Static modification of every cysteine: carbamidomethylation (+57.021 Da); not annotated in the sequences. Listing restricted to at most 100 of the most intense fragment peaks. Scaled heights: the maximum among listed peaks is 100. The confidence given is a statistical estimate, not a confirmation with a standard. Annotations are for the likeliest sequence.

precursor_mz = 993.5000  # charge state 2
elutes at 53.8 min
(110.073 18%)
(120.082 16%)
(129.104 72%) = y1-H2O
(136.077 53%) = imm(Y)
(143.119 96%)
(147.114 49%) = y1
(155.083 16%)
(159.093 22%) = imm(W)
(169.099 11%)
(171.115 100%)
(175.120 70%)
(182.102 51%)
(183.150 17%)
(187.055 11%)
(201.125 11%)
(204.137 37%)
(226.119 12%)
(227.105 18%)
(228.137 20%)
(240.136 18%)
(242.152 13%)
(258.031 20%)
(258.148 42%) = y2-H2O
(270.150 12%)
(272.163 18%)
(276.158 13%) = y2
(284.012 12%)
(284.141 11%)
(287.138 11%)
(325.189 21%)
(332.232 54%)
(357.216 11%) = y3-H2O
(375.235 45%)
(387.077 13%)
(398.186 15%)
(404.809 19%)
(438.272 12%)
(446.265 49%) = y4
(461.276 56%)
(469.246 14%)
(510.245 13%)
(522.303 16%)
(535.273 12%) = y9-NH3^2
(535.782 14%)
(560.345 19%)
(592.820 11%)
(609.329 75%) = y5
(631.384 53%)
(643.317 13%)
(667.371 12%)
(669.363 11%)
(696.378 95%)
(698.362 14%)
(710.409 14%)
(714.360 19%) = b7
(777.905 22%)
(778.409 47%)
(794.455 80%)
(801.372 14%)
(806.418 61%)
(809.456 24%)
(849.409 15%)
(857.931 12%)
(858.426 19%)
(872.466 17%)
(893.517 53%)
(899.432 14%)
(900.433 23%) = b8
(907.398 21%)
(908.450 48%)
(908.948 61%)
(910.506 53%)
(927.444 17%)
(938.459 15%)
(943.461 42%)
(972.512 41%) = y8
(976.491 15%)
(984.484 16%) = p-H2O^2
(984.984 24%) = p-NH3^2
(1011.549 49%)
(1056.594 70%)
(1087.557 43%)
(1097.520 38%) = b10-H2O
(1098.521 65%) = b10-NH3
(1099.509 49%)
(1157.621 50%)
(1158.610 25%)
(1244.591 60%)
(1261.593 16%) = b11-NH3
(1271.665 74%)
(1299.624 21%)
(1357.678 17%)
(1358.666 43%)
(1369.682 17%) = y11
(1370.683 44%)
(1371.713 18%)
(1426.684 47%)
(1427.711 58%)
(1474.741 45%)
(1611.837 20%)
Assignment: KAVTCGPWNTYVYAVEK, very strong, 99%
Modified residues: only the fixed ones; Chemical formula: C91H136N22O26S; Share of listed intensity explained: 21%; Protein: RCC1 domain-containing protein 1 (RCCD1, A6NED2); Protein's organism: Homo sapiens; Residues whose order the peaks leave open: K1-G6, T10-V12, A14-V15

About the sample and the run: The sample analysed here came from Homo sapiens. Peptide fragmentation: HCD.